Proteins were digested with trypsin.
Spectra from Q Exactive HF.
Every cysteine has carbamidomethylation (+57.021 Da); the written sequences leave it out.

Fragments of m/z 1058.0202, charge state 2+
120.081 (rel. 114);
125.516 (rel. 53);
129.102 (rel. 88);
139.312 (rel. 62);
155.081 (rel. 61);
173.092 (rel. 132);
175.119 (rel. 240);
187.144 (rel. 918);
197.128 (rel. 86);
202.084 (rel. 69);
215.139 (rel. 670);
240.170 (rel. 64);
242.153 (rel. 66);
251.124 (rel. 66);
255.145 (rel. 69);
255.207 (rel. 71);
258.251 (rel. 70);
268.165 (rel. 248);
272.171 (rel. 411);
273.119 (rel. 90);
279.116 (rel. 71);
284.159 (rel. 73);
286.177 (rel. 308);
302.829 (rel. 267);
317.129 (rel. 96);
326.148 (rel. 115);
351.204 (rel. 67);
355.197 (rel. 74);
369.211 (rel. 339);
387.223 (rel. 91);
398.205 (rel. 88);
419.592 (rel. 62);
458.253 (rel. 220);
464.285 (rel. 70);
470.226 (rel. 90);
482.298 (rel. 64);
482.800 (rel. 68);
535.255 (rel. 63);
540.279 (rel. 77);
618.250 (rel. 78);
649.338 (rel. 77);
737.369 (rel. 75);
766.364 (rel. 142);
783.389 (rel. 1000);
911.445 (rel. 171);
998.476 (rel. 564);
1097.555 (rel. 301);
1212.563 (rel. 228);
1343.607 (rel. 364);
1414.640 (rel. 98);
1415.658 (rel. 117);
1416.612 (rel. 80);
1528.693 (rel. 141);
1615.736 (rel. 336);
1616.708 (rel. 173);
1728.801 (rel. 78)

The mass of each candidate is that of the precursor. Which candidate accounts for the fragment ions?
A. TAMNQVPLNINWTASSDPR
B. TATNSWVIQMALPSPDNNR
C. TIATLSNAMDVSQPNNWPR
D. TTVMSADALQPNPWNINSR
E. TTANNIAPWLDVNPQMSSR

The answer is C, TIATLSNAMDVSQPNNWPR. b and y ion matches: 3 for A, 2 for B, 16 for C, 2 for D and 2 for E.

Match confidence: 0.99
Ion assignments: y1 at 175.119; y2 at 272.171; y3 at 458.253; y6 at 783.389; y7 at 911.445; y8 at 998.476; y9 at 1097.555; y10 at 1212.563; y11 at 1343.607; y12 at 1414.640; y13 at 1528.693; y14 at 1615.736; y15 at 1728.801; b2 at 215.139; b3 at 286.177; b4 at 387.223; y2-NH3 at 255.145; y6-NH3 at 766.364; y9-H2O^2+ at 540.279; b2-H2O at 197.128; b3-H2O at 268.165; b4-H2O at 369.211; b5-H2O at 482.298; a2 at 187.144; internal-AT-H2O at 155.081; internal-AT at 173.092; internal-SN at 202.084; internal-SNA at 273.119; internal-NAM at 317.129